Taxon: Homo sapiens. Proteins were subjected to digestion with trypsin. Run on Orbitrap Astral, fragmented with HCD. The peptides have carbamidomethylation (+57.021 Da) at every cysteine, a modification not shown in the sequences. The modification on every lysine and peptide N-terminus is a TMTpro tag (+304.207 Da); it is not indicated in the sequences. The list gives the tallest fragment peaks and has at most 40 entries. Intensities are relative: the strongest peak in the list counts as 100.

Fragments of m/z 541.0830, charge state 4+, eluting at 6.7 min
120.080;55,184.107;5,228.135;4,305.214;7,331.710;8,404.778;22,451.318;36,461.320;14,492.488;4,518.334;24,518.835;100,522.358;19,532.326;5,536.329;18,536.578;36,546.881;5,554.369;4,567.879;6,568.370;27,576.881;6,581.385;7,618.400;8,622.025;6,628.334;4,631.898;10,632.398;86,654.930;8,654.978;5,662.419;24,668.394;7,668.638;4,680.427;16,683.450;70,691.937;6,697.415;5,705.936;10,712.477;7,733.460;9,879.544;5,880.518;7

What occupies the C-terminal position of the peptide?
Lysine [K].

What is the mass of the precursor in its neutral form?
Neutral mass = 4 × (m/z − 1.00728) = 2160.303 Da.

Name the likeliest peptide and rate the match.
AKLDVQFAGTAK, probability 99%

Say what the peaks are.
imm F (120.080) | internal VQ (228.135) | whole tag (305.214) | y4-H2O^2 (331.710) | b2^2 (404.778) | y1 (451.318) | b3^2 (461.320) | b4^2 (518.835) | y2 (522.358) | parent-H2O^4 (536.578) | b5^2 (568.370) | b6^2 (632.398) | y4-H2O (662.419) | y4 (680.427) | b7-NH3^2 (697.415) | b7^2 (705.936) | y5-H2O (733.460) | y6-H2O (880.518)

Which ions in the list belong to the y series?
y1, y2 and y4.

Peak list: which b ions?
b2, b3, b4, b5, b6 and b7.

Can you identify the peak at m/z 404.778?
The ion b2^2 accounts for m/z 404.778: the first 2 residues (AK), charge 2+.